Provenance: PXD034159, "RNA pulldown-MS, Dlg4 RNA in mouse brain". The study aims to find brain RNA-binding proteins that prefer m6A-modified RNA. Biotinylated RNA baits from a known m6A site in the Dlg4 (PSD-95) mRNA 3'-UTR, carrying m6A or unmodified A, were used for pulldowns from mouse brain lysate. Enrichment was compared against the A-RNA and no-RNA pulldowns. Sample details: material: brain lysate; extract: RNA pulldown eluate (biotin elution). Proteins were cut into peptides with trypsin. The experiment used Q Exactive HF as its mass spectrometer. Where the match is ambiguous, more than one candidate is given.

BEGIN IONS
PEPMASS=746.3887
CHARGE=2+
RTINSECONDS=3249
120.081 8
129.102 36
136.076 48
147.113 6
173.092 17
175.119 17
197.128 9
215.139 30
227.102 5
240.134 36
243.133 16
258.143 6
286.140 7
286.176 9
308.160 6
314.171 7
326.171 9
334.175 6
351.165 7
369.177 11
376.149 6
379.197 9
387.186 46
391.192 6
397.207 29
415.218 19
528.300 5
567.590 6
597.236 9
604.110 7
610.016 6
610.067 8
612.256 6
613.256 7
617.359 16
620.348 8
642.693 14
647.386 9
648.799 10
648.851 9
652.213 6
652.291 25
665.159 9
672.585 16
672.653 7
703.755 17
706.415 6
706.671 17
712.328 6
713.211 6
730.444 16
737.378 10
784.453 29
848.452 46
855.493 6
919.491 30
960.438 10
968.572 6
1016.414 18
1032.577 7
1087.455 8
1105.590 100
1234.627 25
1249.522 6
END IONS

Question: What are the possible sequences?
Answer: {"EKEPDYILLSER": "99%"}

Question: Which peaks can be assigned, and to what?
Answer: 1105.590 y(9), 136.076 Imm-Y, 387.186 b(3), 240.134 b(2)-H2O, 1234.627 y(10), 175.119 y(1), 617.359 y(5), 730.444 y(6), 369.177 b(3)-H2O, 737.378 parent-H2O 2+, 376.149 int. PDY, 391.192 y(3), 258.143 b(2)

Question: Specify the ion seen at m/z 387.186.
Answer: m/z 387.186 is identified as b(3), representing the first 3 residues (EKE), charge 1+.

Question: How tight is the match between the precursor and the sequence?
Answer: That is an error of +0.8 ppm, since the calculated m/z is 746.3881.